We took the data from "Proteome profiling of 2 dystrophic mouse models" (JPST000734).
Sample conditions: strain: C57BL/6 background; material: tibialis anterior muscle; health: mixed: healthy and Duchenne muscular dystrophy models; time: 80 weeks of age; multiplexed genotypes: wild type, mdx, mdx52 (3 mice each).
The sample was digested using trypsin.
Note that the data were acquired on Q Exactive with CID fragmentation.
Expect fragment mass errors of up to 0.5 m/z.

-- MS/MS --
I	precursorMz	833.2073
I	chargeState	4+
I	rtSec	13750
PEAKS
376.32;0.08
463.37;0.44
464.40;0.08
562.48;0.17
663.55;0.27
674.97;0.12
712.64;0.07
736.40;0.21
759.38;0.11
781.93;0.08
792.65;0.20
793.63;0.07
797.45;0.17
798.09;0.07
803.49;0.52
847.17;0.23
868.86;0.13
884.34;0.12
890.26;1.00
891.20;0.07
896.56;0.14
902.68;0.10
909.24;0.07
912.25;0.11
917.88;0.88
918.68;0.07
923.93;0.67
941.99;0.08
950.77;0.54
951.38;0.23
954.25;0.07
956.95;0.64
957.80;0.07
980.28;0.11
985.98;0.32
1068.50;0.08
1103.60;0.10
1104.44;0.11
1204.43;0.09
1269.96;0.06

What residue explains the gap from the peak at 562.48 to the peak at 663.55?
The difference is 101.07, which corresponds to threonine (T), residue mass 101.05.

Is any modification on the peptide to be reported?
Yes, the peptide has a TMT 6/10/11-plex tag on the N-terminus, a TMT 6/10/11-plex tag on K2, a TMT 6/10/11-plex tag on K6, oxidation on M7 and a TMT 6/10/11-plex tag on K21.

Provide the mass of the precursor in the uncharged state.
It comes to 3328.800 Da, via (m/z − 1.00728) × 4.

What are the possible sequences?
[TMT6plex]-EK[TMT6plex]SELK[TMT6plex]M[Oxidation]EIDDLASNMETVSK[TMT6plex], probability 85%; else [TMT6plex]-EK[TMT6plex]SELK[TMT6plex]M[Oxidation]EIDDMASNIETVSK[TMT6plex], probability 15%
More than one peptide fits the precursor and some of the fragments.

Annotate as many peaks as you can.
890.26	b17³⁺
923.93	b18³⁺ or y6
956.95	b19³⁺
803.49	b3 or b15³⁺
463.37	y2
985.98	b20³⁺
663.55	y4
847.17	b16³⁺
736.40	b13³⁺
792.65	y5
562.48	y3
896.56	b9²⁺
674.97	b11³⁺
1103.60	b13²⁺
1204.43	b15²⁺
376.32	y1
1068.50	b12²⁺
464.40	y2+i
793.63	y5+i
954.25	b10²⁺
1269.96	b16²⁺

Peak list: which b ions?
b9, b10, b11, b12, b13, b15, b16, b17, b19 and b20.